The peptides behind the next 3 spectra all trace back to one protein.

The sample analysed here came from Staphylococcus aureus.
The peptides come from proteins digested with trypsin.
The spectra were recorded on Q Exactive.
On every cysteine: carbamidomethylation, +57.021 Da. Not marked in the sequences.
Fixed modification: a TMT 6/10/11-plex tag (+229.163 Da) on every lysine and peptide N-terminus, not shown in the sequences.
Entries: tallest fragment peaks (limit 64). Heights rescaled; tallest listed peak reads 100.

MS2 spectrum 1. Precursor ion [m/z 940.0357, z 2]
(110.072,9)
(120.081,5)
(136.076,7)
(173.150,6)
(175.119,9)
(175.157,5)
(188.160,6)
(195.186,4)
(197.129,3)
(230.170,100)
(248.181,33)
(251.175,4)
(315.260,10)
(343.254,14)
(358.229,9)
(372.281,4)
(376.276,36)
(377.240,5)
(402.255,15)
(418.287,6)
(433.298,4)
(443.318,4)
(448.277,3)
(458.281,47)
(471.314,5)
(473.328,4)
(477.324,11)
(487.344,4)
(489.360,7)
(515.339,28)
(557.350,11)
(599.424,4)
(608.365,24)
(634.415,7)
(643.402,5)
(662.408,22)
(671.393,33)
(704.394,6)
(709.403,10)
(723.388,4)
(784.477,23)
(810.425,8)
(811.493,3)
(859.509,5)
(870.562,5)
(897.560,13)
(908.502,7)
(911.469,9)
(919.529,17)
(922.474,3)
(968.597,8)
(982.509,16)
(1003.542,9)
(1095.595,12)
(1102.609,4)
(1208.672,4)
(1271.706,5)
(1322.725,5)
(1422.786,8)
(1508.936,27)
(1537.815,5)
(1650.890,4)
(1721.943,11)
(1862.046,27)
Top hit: LDVNIIATSDMTK
Estimated probability: 99%
Runners-up: none close
Ion assignments: 230.170 intact tag; 315.260 a(1); 343.254 b(1); 376.276 y(1); 458.281 b(2); 477.324 y(2); 557.350 b(3); 608.365 y(3); 643.402 a(4); 671.393 b(4); 723.388 y(4); 784.477 b(5); 810.425 y(5); 897.560 b(6); 911.469 y(6); 968.597 b(7); 982.509 y(7); 1095.595 y(8); 1208.672 y(9); 1271.706 b(10); 1322.725 y(10)

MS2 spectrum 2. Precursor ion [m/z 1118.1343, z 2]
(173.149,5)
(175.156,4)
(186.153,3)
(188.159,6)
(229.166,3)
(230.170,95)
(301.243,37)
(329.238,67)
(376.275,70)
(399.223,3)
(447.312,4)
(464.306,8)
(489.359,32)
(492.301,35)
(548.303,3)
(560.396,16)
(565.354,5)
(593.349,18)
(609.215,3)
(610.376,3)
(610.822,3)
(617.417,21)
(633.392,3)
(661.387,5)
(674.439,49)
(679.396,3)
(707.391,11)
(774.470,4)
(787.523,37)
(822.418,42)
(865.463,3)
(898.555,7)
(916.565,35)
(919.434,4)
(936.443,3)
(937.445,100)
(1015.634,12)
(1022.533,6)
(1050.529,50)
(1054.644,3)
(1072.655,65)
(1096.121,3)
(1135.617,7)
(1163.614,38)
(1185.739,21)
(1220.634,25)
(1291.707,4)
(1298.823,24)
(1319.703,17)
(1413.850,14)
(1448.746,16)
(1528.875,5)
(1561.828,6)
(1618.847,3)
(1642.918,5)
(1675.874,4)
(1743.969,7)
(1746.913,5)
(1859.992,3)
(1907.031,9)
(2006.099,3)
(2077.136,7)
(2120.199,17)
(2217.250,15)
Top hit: VYTNDDLIGVELGGALK
Estimated probability: 99%
Runners-up: none close
Ion assignments: 230.170 intact tag; 301.243 a(1); 329.238 b(1); 376.275 y(1); 399.223 internal DLIG; 464.306 a(2); 489.359 y(2); 492.301 b(2); 560.396 y(3); 565.354 a(3); 593.349 b(3); 617.417 y(4); 674.439 y(5); 679.396 a(4); 707.391 b(4); 787.523 y(6); 822.418 b(5); 898.555 y(7)-H2O; 916.565 y(7); 919.434 b(6)-H2O; 937.445 b(6); 1015.634 y(8); 1022.533 a(7); 1050.529 b(7); 1054.644 y(9)-H2O; 1072.655 y(9); 1135.617 a(8); 1163.614 b(8); 1185.739 y(10); 1220.634 b(9); 1291.707 a(10); 1298.823 y(11); 1319.703 b(10); 1413.850 y(12); 1448.746 b(11); 1528.875 y(13); 1561.828 b(12); 1618.847 b(13); 1642.918 y(14); 1675.874 b(14); 1743.969 y(15); 1746.913 b(15); 1859.992 b(16); 1907.031 y(16)

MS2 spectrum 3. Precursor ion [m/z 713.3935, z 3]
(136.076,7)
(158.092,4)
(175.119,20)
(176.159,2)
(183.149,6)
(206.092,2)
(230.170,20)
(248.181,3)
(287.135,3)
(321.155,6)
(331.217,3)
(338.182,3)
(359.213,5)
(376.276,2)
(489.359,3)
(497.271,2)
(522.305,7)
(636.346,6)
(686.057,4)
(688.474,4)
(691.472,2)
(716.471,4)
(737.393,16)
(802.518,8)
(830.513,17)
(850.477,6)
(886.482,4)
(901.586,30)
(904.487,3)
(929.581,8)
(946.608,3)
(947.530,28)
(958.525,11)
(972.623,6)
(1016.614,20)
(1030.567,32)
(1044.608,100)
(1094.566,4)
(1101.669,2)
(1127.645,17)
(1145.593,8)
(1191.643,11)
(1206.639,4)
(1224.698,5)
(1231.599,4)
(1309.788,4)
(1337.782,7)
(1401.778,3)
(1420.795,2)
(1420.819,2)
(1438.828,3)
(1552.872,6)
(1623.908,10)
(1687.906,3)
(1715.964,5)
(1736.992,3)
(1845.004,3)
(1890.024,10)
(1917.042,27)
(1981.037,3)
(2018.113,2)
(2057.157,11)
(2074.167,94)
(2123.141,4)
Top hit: EKNVDM(+15.99)PITNALYR
Estimated probability: 99%
Runners-up: none close
Ion assignments: 136.076 Y immonium; 158.092 y(1)-NH3; 175.119 y(1); 230.170 intact tag; 287.135 internal TNA; 321.155 y(2)-NH3; 331.217 a(1); 338.182 y(2); 359.213 b(1); 497.271 internal PITNA; 522.305 y(4); 636.346 y(5); 688.474 a(2); 716.471 b(2); 737.393 y(6); 802.518 a(3); 830.513 b(3); 850.477 y(7); 901.586 a(4); 929.581 b(4); 947.530 y(8); 1016.614 a(5); 1030.567 y(9)-CH4SO; 1044.608 b(5); 1094.566 y(9); 1127.645 b(6)-CH4SO; 1145.593 y(10)-CH4SO; 1191.643 b(6); 1224.698 b(7)-CH4SO; 1337.782 b(8)-CH4SO; 1401.778 b(8); 1438.828 b(9)-CH4SO; 1552.872 b(10)-CH4SO; 1623.908 b(11)-CH4SO; 1687.906 b(11); 1715.964 y(13)-CH4SO; 1736.992 b(12)-CH4SO

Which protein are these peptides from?
Glycerol-3-phosphate dehydrogenase [NAD(P)+] (gpsA, P64190).

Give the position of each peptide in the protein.
LDVNIIATSDMTK (55-67), VYTNDDLIGVELGGALK (176-192), EKNVDMPITNALYR (296-309).

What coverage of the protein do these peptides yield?
They cover 44 of 332 residues (13%).